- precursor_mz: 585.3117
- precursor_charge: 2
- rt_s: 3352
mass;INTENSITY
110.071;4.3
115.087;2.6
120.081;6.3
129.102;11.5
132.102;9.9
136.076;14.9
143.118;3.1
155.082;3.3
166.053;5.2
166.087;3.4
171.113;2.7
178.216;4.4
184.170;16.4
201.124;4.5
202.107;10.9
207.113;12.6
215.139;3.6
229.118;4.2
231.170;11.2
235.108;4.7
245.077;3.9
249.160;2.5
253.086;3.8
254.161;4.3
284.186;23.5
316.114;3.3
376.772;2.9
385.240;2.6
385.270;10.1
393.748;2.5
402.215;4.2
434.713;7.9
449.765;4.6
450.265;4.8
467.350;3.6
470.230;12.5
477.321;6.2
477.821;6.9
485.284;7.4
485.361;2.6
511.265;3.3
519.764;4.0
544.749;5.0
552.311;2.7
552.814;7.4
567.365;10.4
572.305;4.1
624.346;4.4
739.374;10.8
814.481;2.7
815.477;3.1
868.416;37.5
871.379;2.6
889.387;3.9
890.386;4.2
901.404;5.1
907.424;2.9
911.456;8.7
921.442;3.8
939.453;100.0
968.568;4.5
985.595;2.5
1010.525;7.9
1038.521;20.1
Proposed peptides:
  RPQELDEAVL 99%
Elemental formula: C50H84N14O18
Theoretical neutral mass: 1168.6088 Da
Precursor mass error: +0.0 ppm
Share of listed intensity explained: 51%
Bond coverage: 7 of 9
Ion assignments: 132.102: y_1; 143.118: internal AV-CO; 171.113: internal AV; 201.124: internal LD-CO; 229.118: internal LD; 231.170: y_2; 245.077: internal DE; 254.161: b_2; 316.114: internal DEA; 434.713: b_7++; 470.230: b_8++; 511.265: b_4; 519.764: b_9++; 624.346: b_5; 739.374: b_6; 868.416: b_7; 911.456: a_8; 921.442: b_8-H2O; 939.453: b_8; 1010.525: a_9; 1038.521: b_9

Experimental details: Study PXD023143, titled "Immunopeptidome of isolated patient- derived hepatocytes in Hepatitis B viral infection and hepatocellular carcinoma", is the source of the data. This one is from Homo sapiens. Conditions of this sample: extract: HLA-I bound peptides (immunoprecipitation). No enzymatic digestion preceded the measurement of these peptides. Data were collected with HCD fragmentation on Orbitrap Fusion Lumos.